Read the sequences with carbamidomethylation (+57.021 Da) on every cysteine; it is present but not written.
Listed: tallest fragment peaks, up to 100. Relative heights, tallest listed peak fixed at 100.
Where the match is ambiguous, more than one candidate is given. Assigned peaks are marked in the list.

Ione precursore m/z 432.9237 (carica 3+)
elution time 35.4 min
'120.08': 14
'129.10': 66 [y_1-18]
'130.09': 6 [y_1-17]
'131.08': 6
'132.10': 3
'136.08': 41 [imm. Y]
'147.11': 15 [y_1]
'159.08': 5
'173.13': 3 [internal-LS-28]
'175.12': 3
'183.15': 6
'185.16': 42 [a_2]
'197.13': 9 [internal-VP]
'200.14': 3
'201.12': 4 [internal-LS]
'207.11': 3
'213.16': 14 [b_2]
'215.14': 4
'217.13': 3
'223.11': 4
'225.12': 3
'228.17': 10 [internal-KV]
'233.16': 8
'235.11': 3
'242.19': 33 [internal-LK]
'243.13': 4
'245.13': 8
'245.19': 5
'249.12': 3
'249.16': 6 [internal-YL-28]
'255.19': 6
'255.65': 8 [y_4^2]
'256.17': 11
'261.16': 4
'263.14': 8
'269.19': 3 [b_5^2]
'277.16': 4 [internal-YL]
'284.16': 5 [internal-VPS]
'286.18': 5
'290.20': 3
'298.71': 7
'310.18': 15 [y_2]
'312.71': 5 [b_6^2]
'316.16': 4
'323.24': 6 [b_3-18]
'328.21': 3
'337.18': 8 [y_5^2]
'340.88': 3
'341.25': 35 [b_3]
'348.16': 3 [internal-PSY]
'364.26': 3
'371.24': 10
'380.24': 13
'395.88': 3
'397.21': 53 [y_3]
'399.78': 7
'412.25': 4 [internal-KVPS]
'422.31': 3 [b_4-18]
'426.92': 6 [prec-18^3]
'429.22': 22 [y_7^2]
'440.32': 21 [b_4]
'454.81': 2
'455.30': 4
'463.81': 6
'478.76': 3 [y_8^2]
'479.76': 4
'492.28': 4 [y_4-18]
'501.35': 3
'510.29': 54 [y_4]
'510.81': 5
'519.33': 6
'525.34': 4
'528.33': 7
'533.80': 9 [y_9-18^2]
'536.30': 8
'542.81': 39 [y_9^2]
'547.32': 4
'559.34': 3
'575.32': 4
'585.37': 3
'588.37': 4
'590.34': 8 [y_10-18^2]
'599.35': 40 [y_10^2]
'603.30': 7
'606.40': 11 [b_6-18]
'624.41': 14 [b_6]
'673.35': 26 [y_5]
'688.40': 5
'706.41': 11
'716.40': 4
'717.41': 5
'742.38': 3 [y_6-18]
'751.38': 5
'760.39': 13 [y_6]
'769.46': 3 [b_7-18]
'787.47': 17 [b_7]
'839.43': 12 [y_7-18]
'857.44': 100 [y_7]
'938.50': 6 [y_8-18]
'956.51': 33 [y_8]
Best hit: VLKVPSYLSYK
ID confidence: confident, 99%
PTMs: none | Chemical formula: C63H101N13O16 | Monoisotopic mass: 1295.7489 Da | Explained intensity: 75% | Bonds covered: 10 of 10

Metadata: Sample details: run type: standard. The data were collected using HCD fragmentation. The peptides are synthetic standards.